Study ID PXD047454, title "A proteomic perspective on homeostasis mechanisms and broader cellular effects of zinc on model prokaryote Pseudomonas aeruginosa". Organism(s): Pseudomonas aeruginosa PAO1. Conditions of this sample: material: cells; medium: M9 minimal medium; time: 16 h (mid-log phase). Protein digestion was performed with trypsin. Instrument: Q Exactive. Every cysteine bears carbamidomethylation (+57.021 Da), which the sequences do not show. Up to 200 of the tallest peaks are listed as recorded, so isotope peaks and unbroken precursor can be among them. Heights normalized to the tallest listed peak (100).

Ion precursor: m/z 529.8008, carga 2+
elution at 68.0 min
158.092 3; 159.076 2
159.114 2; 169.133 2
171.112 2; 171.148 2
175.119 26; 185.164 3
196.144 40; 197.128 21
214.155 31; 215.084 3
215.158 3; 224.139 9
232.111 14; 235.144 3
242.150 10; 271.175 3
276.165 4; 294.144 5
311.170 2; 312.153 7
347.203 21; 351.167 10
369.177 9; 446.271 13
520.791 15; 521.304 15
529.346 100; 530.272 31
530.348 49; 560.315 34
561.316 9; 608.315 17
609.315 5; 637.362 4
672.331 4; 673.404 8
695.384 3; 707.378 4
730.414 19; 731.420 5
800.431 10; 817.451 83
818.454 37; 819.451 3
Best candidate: QISGLNVATR (confidence 0.99)
PTMs: none | Precursor mass error: -0.9 ppm | Explained intensity: 51% | Bond coverage: 8 of 9 | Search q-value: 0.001 | Species: Pseudomonas aeruginosa | Cleavage: one end was not made by the enzyme
Peak annotations:
y(1)-NH3 158.092
internal GL 171.112
y(1) 175.119
a(2) 214.155
a(2) isotope 215.158
b(2)-H2O 224.139
b(2) 242.150
y(2) 276.165
b(3)-H2O 311.170
b(3)-NH3 312.153
y(3) 347.203
b(4)-NH3 369.177
y(4) 446.271
precursor-H2O++ 520.791
y(5) 560.315
y(5) isotope 561.316
y(6) 673.404
y(7) 730.414
y(7) isotope 731.420
y(8)-NH3 800.431
y(8) 817.451
y(8) isotope 818.454
y(8) 2nd isotope 819.451